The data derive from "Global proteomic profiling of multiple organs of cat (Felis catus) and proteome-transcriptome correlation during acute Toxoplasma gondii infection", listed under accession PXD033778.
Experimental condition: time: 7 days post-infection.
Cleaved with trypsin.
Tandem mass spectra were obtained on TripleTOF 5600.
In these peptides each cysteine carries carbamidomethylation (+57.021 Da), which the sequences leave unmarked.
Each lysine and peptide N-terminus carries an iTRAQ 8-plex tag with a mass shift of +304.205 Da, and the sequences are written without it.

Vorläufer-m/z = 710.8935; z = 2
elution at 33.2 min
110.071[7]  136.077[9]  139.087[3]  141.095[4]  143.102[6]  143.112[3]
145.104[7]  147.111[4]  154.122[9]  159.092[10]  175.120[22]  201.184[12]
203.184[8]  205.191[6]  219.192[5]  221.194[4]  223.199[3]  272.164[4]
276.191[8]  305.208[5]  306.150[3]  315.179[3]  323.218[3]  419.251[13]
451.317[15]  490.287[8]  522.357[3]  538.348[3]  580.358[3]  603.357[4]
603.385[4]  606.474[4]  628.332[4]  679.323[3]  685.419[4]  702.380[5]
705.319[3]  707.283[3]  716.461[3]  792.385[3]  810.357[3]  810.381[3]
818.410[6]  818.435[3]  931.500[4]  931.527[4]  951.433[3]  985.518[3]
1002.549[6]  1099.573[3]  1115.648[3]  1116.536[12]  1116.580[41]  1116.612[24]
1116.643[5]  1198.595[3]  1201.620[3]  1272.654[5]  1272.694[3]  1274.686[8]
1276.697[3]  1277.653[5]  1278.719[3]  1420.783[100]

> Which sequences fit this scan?
NAILTQWDR [99%]

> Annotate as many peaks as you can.
Imm-W at 159.092 | y1 at 175.120 | b1 at 419.251 | b2 at 490.287 | b3 at 603.385 | p-NH3(2+) at 702.380 | y5 at 705.319 | b4 at 716.461 | y6 at 818.410 | y7 at 931.500 | y8-NH3 at 985.518 | y8 at 1002.549 | p at 1420.783

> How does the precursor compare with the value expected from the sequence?
Error -3.7 ppm vs. calculated m/z 710.8961.